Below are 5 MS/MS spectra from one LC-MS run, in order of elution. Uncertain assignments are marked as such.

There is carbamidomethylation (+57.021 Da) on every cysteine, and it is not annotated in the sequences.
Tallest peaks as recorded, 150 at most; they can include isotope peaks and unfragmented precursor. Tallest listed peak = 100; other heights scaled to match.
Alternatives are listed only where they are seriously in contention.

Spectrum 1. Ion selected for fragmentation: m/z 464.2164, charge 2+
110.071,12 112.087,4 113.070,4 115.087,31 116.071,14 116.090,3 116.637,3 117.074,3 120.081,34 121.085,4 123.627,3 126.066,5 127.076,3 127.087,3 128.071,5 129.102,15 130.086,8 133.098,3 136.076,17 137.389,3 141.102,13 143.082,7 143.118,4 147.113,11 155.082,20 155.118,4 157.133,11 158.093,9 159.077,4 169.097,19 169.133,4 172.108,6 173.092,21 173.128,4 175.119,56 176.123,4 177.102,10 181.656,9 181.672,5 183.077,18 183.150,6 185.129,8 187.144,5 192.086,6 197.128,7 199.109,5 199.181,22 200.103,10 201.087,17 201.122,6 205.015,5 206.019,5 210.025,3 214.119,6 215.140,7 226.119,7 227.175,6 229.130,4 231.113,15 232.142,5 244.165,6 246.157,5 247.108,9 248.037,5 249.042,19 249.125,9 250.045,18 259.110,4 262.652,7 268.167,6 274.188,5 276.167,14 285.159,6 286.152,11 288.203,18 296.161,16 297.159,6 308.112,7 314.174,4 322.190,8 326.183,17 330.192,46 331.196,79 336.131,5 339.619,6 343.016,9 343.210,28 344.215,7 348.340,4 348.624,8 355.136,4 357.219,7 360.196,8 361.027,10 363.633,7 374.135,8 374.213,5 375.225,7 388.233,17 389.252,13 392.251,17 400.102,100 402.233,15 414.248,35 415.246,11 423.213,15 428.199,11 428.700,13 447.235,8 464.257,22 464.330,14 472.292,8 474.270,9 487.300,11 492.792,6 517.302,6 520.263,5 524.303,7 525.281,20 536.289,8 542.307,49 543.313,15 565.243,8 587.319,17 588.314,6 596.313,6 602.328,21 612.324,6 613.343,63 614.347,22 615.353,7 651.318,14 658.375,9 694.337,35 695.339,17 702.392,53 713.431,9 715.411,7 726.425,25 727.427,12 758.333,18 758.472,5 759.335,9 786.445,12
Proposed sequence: EFDM[+15.9949]LTR (fairly high)
Modified residues: oxidation on M4 | Calculated mass: 926.4168 Da | Protein: Probable peptidase (Rv0457c, O07178) | Protein positions: 148-154 | Neutral mass: 926.418 Da
Marked peaks: 112.087 is imm. R-NH3, 120.081 is imm. F, 121.085 is imm. F 13C, 158.093 is y1-NH3, 175.119 is y1, 176.123 is y1 13C, 249.125 is a2, 259.110 is b2-H2O, 276.167 is y2, 374.135 is b3-H2O, 389.252 is y3, 472.292 is y4-CH4SO, 536.289 is y4, 587.319 is y5-CH4SO, 651.318 is y5

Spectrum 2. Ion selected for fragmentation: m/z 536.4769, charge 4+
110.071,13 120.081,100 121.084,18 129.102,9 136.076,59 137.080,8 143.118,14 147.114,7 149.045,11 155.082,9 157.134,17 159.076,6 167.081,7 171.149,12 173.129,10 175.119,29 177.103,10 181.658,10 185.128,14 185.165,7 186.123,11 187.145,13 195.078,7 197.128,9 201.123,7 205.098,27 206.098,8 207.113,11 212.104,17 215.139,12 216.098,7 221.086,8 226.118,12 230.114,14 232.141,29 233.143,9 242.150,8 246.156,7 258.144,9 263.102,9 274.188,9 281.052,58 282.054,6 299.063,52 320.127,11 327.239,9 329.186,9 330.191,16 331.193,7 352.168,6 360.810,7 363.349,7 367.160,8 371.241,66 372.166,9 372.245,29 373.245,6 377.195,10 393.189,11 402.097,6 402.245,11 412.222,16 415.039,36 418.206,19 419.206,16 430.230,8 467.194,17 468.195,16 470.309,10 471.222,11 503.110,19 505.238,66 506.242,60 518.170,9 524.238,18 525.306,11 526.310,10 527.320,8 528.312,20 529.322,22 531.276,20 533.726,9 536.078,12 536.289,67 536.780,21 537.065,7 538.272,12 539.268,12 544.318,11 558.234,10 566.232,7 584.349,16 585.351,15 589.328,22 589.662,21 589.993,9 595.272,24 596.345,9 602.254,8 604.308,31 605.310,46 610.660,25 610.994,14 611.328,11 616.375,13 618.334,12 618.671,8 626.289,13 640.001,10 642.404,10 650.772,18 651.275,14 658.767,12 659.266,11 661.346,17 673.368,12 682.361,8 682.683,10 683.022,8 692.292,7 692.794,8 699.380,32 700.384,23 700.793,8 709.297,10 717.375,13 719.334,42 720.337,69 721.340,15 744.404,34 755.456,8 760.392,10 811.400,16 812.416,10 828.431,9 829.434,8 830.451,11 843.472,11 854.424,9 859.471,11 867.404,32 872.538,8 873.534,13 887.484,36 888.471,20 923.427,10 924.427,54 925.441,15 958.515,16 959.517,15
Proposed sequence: AYHAMSSTHEANTM[+15.9949]AM[+15.9949]MAR (very low); else AYHAMSSTHEANTM[+15.9949]AMM[+15.9949]AR (very low); else AYHAM[+15.9949]SSTHEANTMAM[+15.9949]MAR (very low); else AYHAM[+15.9949]SSTHEANTMAMM[+15.9949]AR (very low)
The fragments leave the site open.
Protein: ESAT-6-like protein EsxH (esxH, P9WNK3) | Protein positions: 68-86 | Neutral mass: 2141.878 Da
Marked peaks, taking the likeliest candidate: 110.071 is imm. H, 136.076 is imm. Y, 137.080 is imm. Y 13C, 175.119 is y1, 207.113 is a2, 246.156 is y2, 372.166 is b3, 377.195 is y3, 524.238 is y4, 558.234 is b10 2+, 595.272 is y5, 650.772 is b12 2+, 651.275 is b12 2+ 13C, 692.292 is b13-H2O 2+, 692.794 is b13-NH3 2+
Likely interfering peptide: FGFDVSADGR (2+, m/z 535.75): 205.098 is b2, 232.141 is y2, 352.168 is b3, 418.206 is y4, 467.194 is b4, 505.238 is y5, 604.308 is y6, 719.334 is y7, 923.427 is y9

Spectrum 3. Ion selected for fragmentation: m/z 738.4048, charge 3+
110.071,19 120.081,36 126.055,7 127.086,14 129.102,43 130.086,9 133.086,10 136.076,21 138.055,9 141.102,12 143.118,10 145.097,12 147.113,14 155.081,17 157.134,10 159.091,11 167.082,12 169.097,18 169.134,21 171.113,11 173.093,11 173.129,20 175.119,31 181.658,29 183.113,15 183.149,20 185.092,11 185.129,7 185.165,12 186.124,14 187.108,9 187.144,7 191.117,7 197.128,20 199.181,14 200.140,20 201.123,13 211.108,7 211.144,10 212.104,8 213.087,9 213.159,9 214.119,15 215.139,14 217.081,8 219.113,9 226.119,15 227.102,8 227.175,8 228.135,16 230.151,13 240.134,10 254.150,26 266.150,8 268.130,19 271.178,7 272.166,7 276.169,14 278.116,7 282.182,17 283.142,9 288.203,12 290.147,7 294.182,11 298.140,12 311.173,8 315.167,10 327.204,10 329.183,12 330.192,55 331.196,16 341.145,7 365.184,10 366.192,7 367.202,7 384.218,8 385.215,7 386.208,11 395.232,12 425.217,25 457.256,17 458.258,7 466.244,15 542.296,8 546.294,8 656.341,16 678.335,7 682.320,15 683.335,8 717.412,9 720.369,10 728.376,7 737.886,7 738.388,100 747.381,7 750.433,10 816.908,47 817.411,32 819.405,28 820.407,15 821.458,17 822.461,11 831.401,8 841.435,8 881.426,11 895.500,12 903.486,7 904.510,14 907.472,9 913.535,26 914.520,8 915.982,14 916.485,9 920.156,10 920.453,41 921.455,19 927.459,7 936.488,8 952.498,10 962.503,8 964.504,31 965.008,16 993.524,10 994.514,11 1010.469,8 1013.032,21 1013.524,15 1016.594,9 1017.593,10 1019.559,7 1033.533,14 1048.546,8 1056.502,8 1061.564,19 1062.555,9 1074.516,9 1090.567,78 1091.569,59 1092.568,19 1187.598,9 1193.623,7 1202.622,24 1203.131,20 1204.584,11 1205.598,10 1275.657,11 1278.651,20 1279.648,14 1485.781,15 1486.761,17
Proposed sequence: ATVNLTKPIANGLTYNFTFK (high)
Modified residues: none | Calculated mass: 2212.1892 Da | Protein: Putative lipoprotein LpqE (lpqE, P9WK63) | Protein positions: 141-160 | Neutral mass: 2212.193 Da
Marked peaks: 120.081 is imm. F, 129.102 is y1-H2O, 130.086 is y1-NH3, 136.076 is imm. Y, 145.097 is a2, 147.113 is y1, 155.081 is b2-H2O, 173.093 is b2, 254.150 is b3-H2O, 272.166 is b3, 276.169 is y2-H2O, 282.182 is internal PIA, 294.182 is y2, 311.173 is internal NLT-H2O, 315.167 is internal TVN, 327.204 is internal VNL, 329.183 is internal NLT, 386.208 is b4, 395.232 is y3, 542.296 is y4, 656.341 is y5, 819.405 is y6, 820.407 is y6 13C, 914.520 is y16 2+, 920.453 is y7, 921.455 is y7 13C, 962.503 is y17-H2O 2+, 1033.533 is y8, 1090.567 is y9, 1091.569 is y9 13C, 1092.568 is y9 13C2, 1187.598 is y10-NH3, 1204.584 is y10, 1205.598 is y10 13C, 1275.657 is y11, 1485.781 is y13

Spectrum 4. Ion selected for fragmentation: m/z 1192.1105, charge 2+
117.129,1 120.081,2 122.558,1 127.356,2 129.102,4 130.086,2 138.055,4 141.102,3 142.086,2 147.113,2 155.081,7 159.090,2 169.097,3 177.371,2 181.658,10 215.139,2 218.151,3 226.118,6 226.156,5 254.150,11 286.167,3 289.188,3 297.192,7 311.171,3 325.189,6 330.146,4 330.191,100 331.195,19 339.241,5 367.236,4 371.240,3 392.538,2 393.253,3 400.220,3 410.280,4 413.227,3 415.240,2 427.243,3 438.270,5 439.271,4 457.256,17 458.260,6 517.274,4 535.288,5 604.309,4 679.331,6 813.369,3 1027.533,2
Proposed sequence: APGVLAGESISLEDQLAQWEAAK (fairly high)
Modified residues: none | Calculated mass: 2382.2067 Da | Protein: Nucleoside triphosphate pyrophosphohydrolase (mazG, P96379) | Protein positions: 178-200 | Neutral mass: 2382.206 Da
Marked peaks: 129.102 is y1-H2O, 130.086 is y1-NH3, 141.102 is a2, 147.113 is y1, 159.090 is imm. W, 169.097 is b2, 218.151 is y2, 226.118 is b3, 289.188 is y3, 297.192 is a4, 325.189 is b4, 400.220 is y4-H2O, 438.270 is b5, 604.309 is y5, 1027.533 is y9-NH3

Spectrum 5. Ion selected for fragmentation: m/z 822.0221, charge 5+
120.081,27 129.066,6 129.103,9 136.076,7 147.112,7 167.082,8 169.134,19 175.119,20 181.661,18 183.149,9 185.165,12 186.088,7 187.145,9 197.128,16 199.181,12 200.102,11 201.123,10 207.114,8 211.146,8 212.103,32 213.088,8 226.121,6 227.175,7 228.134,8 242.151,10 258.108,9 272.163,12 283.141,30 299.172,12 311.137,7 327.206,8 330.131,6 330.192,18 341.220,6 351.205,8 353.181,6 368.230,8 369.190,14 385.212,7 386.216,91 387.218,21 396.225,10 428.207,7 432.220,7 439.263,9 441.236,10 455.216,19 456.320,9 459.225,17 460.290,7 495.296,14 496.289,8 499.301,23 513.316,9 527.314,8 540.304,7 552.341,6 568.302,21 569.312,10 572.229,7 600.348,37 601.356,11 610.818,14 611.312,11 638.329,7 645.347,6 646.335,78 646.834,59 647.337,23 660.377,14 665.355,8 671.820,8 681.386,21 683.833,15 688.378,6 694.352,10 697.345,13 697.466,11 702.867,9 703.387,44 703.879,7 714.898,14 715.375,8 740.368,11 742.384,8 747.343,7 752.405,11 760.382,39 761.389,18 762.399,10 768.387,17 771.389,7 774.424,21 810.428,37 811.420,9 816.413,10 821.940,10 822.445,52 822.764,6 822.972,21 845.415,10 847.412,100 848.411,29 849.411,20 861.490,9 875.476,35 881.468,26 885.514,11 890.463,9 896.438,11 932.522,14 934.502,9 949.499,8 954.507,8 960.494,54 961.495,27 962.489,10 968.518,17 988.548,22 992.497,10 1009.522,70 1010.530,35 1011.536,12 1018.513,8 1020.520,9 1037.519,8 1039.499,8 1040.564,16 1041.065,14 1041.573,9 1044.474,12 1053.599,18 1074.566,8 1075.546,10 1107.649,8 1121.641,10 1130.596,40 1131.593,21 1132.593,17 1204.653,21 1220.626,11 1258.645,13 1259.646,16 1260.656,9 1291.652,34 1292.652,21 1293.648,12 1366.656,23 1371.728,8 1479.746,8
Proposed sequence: LPDELLEAQPNAIVSTPVFDGAQEAELQGLLSCTLPNR (high)
Modified residues: only the fixed ones | Calculated mass: 4105.0678 Da | Protein: DNA-directed RNA polymerase subunit beta (rpoB, P9WGY9) | Protein positions: 959-996 | Neutral mass: 4105.074 Da
Marked peaks: 120.081 is imm. F, 129.066 is internal GA, 169.134 is internal PV-CO, 175.119 is y1, 183.149 is a2, 186.088 is internal NA, 197.128 is internal PV, 199.181 is internal LL-CO, 200.102 is internal AQ, 201.123 is internal LS, 211.146 is b2, 212.103 is internal PN, 213.088 is internal PD, 226.121 is internal QP, 227.175 is internal LL, 242.151 is internal LQ, 258.108 is internal QE, 283.141 is internal PNA, 299.172 is internal NAI, 330.131 is internal EAE, 369.190 is y3-NH3, 385.212 is internal VSTP, 386.216 is y3, 387.218 is y3 13C, 396.225 is internal PNAI, 455.216 is b4, 459.225 is internal PVFD, 495.296 is internal PNAIV, 499.301 is y4, 540.304 is a5, 568.302 is b5, 600.348 is y5, 601.356 is y5 13C, 681.386 is b6, 697.345 is internal PDELLE, 742.384 is y13-NH3 2+, 760.382 is y6, 761.389 is y6 13C, 762.399 is y6 13C2, 810.428 is b7, 847.412 is y7, 848.411 is y7 13C, 849.411 is y7 13C2, 881.468 is b8, 960.494 is y8, 961.495 is y8 13C, 992.497 is b9-NH3, 1009.522 is b9, 1010.530 is b9 13C, 1011.536 is b9 13C2, 1130.596 is y10, 1131.593 is y10 13C, 1132.593 is y10 13C2, 1220.626 is b11, 1258.645 is y11, 1259.646 is y11 13C, 1260.656 is y11 13C2, 1291.652 is b12, 1292.652 is b12 13C, 1293.648 is b12 13C2, 1371.728 is y12

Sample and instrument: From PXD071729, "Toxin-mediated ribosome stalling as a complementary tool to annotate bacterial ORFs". The sample was sourced from Mycobacterium tuberculosis H37Rv. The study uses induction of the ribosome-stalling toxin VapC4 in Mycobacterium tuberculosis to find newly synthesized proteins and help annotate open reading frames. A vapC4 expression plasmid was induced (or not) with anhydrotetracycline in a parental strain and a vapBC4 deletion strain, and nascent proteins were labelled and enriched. The proteins had been digested by trypsin. The mass spectrometer used for acquisition was Orbitrap Eclipse.